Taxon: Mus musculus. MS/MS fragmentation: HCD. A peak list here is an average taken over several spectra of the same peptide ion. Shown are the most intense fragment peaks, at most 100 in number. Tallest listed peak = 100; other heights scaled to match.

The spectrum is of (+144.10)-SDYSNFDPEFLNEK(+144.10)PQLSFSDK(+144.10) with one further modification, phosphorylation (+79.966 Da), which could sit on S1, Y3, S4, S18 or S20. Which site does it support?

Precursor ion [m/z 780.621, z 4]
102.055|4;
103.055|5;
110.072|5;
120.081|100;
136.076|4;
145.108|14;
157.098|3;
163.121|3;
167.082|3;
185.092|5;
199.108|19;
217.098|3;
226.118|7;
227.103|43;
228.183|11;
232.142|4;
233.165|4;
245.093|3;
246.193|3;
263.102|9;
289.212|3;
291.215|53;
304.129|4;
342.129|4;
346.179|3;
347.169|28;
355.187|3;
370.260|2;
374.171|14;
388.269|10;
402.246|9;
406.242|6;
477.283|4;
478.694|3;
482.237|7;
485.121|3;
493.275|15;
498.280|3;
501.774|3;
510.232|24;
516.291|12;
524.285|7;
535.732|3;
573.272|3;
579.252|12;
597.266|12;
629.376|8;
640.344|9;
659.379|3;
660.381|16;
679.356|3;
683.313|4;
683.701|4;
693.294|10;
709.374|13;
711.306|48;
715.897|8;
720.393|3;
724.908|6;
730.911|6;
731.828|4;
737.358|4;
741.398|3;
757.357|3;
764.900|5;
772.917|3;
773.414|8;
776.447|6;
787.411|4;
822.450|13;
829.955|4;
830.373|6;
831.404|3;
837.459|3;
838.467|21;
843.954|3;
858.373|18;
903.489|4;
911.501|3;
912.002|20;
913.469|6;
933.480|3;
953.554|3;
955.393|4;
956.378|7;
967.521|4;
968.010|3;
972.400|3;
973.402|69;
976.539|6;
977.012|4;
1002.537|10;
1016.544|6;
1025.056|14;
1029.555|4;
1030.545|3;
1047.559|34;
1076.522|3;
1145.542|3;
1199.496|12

Ion evidence (y(3)+ at 493.275 and y(4)+ at 640.344) fits S18, not S20. The ion evidence from b(5)+ at 711.306, b(6)+ at 858.373 and b(7)+ at 973.402 matches a modified S18 and not a modification on S4. With the modification on S18 there is a fit to b(3)+ at 510.232, b(5)+ at 711.306 and b(7)+ at 973.402; with it on Y3 there is not. The peptide is (+144.10)-SDYSNFDPEFLNEK(+144.10)PQLS(+79.97)FSDK(+144.10), with the modification on S18.

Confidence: confident
Annotation:
291.215 → y(1)+
406.242 → y(2)+
493.275 → y(3)+
640.344 → y(4)+
1145.542 → y(8)+
573.272 → y(8)++
709.374 → y(9)++
232.142 → b(1)+
347.169 → b(2)+
510.232 → b(3)+
597.266 → b(4)+
711.306 → b(5)+
858.373 → b(6)+
973.402 → b(7)+
1199.496 → b(9)+
355.187 → y(5)-H3PO4++
822.450 → y(6)-H3PO4+
1047.559 → y(8)-H3PO4+
524.285 → y(8)-H3PO4++
660.381 → y(9)-H3PO4++
724.908 → y(10)-H3PO4++
838.467 → y(12)-H3PO4++
912.002 → y(13)-H3PO4++
1025.056 → y(15)-H3PO4++
579.252 → b(4)-H2O+
693.294 → b(5)-H2O+
955.393 → b(7)-H2O+
956.378 → b(7)-NH3+
482.237 → a(3)+
683.313 → a(5)+
830.373 → a(6)+
199.108 → int PE-CO
226.118 → int PQ
227.103 → int PE
263.102 → int FD
342.129 → int DPE
370.260 → int K(+144.10)P
374.171 → int PEF
402.246 → int EK(+144.10)
498.280 → int NEK(+144.10)-H2O
516.291 → int NEK(+144.10)
629.376 → int LNEK(+144.10)
102.055 → E immonium
120.081 → F immonium
136.076 → Y immonium
145.108 → tag ion